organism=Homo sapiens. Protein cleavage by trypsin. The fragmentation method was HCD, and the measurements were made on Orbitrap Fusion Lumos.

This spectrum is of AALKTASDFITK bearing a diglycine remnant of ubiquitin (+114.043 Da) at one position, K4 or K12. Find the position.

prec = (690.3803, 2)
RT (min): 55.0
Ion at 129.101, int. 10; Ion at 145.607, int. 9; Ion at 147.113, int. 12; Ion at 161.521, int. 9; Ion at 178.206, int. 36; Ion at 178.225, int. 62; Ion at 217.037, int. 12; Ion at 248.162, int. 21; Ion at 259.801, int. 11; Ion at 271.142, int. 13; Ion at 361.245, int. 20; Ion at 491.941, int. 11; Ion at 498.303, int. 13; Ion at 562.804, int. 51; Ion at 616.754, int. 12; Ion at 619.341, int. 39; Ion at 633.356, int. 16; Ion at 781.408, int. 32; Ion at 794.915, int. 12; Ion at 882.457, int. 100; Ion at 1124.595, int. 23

The peptide is AALK[GG]TASDFITK; the site is K4. The fragment evidence, y2+ at 248.162, y7+ at 781.408 and y8+ at 882.457, agrees with K4 but not with K12.

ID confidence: 99%
Labelled peaks:
* 129.101 = y1-H2O+
* 147.113 = y1+
* 248.162 = y2+
* 361.245 = y3+
* 498.303 = b4+
* 562.804 = y9++
* 619.341 = y10++
* 781.408 = y7+
* 882.457 = y8+
* 1124.595 = y9+